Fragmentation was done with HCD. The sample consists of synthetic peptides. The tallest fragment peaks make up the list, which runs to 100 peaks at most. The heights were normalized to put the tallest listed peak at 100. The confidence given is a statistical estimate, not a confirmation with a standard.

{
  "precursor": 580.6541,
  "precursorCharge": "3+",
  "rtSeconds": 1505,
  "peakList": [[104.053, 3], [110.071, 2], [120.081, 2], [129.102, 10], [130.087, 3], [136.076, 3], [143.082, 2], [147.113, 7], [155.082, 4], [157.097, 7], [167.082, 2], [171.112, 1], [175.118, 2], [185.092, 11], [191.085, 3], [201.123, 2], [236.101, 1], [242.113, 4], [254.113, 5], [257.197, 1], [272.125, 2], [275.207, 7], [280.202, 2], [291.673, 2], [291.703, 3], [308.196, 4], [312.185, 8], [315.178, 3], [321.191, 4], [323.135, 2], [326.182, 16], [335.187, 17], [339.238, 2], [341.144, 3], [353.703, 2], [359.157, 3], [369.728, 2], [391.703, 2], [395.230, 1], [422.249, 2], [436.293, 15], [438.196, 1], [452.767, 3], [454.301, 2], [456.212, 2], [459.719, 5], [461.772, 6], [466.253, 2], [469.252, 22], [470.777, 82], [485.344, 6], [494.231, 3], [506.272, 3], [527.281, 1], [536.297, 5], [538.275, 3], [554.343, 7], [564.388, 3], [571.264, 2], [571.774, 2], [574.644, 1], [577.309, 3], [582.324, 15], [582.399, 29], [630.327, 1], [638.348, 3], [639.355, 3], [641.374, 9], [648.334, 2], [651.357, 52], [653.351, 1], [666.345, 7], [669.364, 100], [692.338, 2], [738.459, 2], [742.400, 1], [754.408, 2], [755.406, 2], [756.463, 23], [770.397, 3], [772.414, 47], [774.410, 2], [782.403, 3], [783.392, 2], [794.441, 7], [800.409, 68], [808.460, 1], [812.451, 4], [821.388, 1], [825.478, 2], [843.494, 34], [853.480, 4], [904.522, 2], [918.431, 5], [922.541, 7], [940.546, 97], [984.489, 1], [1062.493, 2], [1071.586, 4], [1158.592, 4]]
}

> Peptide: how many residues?
It contains 17 residues.

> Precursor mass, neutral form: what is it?
The m/z less the proton mass (1.00728), all multiplied by 3, is 1738.940 Da.

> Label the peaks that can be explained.
147.11 y1 +K, 275.21 y2 +K, 485.34 y4 +PI, 582.40 y5 +P, 291.70 y5 2+, 756.46 y7 +SS, 843.49 y8 +S, 422.25 y8 2+, 940.55 y9 +P, 470.78 y9 2+, 1071.59 y10 +M, 536.30 y10 2+, 315.18 b3 +RAS, 469.25 b5 +PG, 291.67 b6 2+ +L, 669.36 b7 +S, 335.19 b7 2+, 800.41 b8 +M, 984.49 b10 +PS, 129.10 y1-H2O, 130.09 y1-NH3, 257.20 y2-H2O, 738.46 y7-H2O, 369.73 y7-H2O 2+, 825.48 y8-H2O, 922.54 y9-H2O, 461.77 y9-H2O 2+, 651.36 b7-H2O, 326.18 b7-H2O 2+, 782.40 b8-H2O, 391.70 b8-H2O 2+, 571.26 b12-NH3 2+, 641.37 a7, 772.41 a8, 155.08 internal PG, 157.10 internal SP-CO, 167.08 internal SP-H2O, 171.11 internal GL, 185.09 internal SP, 201.12 internal LS, 242.11 internal SPG, 254.11 internal PSS-H2O, 272.13 internal PSS, 308.20 internal PPI, 339.24 internal PIK, 359.16 internal PSSS, 395.23 internal SPPI, 436.29 internal PPIK, 456.21 internal PSSSP, 104.05 imm. M

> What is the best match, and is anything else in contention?
1. RASPGLSMPSSSPPIKK - 99%

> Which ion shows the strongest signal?
The ion b7 gives the peak at m/z 669.364; it corresponds to the first 7 residues (RASPGLS), charge 1+.

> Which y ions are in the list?
y1, y2, y4, y5, y7, y8, y9 and y10.